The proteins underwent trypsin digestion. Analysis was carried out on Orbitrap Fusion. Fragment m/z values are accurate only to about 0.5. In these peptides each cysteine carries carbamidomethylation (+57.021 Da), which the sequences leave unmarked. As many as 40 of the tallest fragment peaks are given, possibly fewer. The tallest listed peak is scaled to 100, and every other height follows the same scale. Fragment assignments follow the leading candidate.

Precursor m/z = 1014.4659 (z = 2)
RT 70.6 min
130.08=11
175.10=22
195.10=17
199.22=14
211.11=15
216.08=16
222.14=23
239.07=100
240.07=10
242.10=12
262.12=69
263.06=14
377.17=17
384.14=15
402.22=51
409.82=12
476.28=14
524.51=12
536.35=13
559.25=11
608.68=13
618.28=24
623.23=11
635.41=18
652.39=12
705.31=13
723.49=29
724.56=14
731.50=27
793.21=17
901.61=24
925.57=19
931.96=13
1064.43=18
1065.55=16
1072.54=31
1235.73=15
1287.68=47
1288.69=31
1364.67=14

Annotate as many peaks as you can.
175.10 = y1+ +R; 723.49 = y7+; 925.57 = y9+ +SD; 1072.54 = y10+ +F; 1235.73 = y11+ +Y; 618.28 = y11++; 1364.67 = y12+ +E; 239.07 = b2+ +TH; 402.22 = b3+ +Y; 793.21 = b6+ +FDE; 536.35 = y5-NH3+; 705.31 = y7-H2O+; 731.50 = y13-H2O++; 384.14 = b3-H2O+; 1287.68 = b10-H2O+; 211.11 = a2+; 724.56 = y7+ isotope; 1288.69 = b10-H2O+ isotope

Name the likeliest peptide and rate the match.
THYFDEYFSDVAHAGIR
Confidence: 99%
Close rivals: n/a

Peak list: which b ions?
b2, b3 and b6.